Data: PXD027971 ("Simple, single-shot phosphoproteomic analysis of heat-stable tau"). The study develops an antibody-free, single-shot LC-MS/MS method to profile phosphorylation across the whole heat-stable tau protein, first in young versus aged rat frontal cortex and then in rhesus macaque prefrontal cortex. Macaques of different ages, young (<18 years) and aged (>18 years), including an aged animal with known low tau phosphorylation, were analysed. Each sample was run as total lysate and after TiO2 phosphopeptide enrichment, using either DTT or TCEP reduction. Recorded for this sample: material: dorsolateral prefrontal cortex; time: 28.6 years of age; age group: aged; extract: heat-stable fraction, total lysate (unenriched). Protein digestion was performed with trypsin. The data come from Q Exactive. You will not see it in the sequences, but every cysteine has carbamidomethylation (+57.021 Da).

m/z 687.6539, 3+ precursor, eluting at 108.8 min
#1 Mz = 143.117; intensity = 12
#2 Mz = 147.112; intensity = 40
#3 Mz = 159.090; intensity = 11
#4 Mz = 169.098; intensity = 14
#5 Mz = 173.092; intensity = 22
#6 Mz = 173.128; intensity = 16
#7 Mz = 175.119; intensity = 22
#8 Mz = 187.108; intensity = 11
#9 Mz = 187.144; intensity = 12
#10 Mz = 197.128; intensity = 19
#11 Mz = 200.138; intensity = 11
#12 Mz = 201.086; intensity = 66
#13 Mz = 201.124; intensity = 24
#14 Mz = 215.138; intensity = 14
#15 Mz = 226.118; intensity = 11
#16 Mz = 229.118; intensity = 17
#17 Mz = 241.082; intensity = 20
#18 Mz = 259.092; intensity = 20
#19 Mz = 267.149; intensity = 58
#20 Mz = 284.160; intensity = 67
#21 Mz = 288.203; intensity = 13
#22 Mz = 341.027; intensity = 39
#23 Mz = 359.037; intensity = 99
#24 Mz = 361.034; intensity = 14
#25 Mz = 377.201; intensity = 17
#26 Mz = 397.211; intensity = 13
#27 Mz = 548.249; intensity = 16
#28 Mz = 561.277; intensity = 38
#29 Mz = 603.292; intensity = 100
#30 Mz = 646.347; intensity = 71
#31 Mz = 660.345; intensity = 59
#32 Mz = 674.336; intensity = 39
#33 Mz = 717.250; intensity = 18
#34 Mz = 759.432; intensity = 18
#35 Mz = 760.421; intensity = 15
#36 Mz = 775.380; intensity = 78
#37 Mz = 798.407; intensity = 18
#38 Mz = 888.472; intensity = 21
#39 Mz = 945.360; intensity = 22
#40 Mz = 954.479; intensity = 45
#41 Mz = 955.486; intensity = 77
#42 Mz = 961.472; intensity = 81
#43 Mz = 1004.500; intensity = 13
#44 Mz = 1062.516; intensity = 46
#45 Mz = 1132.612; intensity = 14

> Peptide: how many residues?
Peptide length = 18 residues.

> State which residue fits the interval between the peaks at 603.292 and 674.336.
The distance between the peaks is 71.044, which fits the residue mass of alanine (A), 71.037.

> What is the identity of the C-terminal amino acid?
Lysine, K.

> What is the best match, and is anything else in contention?
AEEEEEIDIDLTAPETEK
Confidence: confident

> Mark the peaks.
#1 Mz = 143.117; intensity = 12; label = n/a
#2 Mz = 147.112; intensity = 40; label = y1
#3 Mz = 159.090; intensity = 11; label = n/a
#4 Mz = 169.098; intensity = 14; label = n/a
#5 Mz = 173.092; intensity = 22; label = a2
#6 Mz = 173.128; intensity = 16; label = n/a
#7 Mz = 175.119; intensity = 22; label = n/a
#8 Mz = 187.108; intensity = 11; label = n/a
#9 Mz = 187.144; intensity = 12; label = n/a
#10 Mz = 197.128; intensity = 19; label = n/a
#11 Mz = 200.138; intensity = 11; label = n/a
#12 Mz = 201.086; intensity = 66; label = b2
#13 Mz = 201.124; intensity = 24; label = n/a
#14 Mz = 215.138; intensity = 14; label = n/a
#15 Mz = 226.118; intensity = 11; label = n/a
#16 Mz = 229.118; intensity = 17; label = n/a
#17 Mz = 241.082; intensity = 20; label = n/a
#18 Mz = 259.092; intensity = 20; label = n/a
#19 Mz = 267.149; intensity = 58; label = n/a
#20 Mz = 284.160; intensity = 67; label = n/a
#21 Mz = 288.203; intensity = 13; label = n/a
#22 Mz = 341.027; intensity = 39; label = n/a
#23 Mz = 359.037; intensity = 99; label = n/a
#24 Mz = 361.034; intensity = 14; label = n/a
#25 Mz = 377.201; intensity = 17; label = y3
#26 Mz = 397.211; intensity = 13; label = n/a
#27 Mz = 548.249; intensity = 16; label = n/a
#28 Mz = 561.277; intensity = 38; label = n/a
#29 Mz = 603.292; intensity = 100; label = y5
#30 Mz = 646.347; intensity = 71; label = n/a
#31 Mz = 660.345; intensity = 59; label = n/a
#32 Mz = 674.336; intensity = 39; label = y6
#33 Mz = 717.250; intensity = 18; label = b6
#34 Mz = 759.432; intensity = 18; label = n/a
#35 Mz = 760.421; intensity = 15; label = n/a
#36 Mz = 775.380; intensity = 78; label = y7
#37 Mz = 798.407; intensity = 18; label = n/a
#38 Mz = 888.472; intensity = 21; label = y8
#39 Mz = 945.360; intensity = 22; label = b8
#40 Mz = 954.479; intensity = 45; label = n/a
#41 Mz = 955.486; intensity = 77; label = n/a
#42 Mz = 961.472; intensity = 81; label = n/a
#43 Mz = 1004.500; intensity = 13; label = n/a
#44 Mz = 1062.516; intensity = 46; label = n/a
#45 Mz = 1132.612; intensity = 14; label = n/a